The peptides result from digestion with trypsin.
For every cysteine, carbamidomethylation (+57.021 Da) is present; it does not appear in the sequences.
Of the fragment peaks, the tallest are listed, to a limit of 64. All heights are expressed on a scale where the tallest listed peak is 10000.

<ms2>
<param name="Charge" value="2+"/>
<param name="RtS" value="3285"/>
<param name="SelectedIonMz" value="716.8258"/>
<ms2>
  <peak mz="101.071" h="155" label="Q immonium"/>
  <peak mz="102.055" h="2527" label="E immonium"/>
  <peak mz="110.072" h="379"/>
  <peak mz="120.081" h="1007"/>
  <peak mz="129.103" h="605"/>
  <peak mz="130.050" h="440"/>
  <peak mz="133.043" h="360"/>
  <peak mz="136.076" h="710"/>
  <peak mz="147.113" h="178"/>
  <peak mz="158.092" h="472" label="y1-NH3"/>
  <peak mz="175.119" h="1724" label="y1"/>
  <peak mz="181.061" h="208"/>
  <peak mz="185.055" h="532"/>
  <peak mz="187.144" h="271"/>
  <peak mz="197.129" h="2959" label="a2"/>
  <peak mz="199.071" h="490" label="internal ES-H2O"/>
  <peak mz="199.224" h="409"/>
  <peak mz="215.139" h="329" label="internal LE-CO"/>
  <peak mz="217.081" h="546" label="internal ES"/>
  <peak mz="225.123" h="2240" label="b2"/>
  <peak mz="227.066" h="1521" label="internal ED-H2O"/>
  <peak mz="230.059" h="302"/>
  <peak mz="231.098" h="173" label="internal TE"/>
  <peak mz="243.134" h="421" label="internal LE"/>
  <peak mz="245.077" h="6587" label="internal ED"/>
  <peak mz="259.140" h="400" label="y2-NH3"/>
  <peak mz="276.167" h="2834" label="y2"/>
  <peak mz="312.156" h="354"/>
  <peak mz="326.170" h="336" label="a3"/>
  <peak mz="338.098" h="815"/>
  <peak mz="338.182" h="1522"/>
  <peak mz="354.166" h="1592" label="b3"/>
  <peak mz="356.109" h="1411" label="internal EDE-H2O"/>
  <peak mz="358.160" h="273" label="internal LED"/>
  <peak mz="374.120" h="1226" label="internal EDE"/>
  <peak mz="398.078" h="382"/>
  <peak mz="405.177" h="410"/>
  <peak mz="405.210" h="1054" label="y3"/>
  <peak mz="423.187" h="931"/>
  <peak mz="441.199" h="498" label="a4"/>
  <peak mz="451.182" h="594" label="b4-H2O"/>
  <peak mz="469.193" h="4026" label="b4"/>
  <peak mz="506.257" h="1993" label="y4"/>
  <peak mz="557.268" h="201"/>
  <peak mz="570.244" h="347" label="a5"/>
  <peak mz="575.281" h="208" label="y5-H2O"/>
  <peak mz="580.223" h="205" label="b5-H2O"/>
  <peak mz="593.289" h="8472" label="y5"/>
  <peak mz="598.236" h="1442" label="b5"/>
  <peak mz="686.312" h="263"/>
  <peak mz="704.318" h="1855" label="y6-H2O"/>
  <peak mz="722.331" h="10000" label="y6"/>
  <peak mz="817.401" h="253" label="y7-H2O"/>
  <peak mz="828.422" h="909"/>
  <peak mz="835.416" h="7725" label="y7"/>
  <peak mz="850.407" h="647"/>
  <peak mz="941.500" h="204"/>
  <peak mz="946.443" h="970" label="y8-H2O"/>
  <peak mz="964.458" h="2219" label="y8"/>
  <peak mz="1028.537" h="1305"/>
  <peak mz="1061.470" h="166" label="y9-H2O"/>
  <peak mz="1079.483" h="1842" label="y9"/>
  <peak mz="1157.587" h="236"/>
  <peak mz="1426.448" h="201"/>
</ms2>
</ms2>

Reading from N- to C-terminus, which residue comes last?
Arginine [R].

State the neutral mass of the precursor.
The calculation (m/z − 1.00728) × 2 returns 1431.637 Da.

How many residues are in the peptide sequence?
Number of residues: 12.

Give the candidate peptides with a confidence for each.
[Gln->pyro-Glu]-QLEDELESTETR
Match probability: 0.99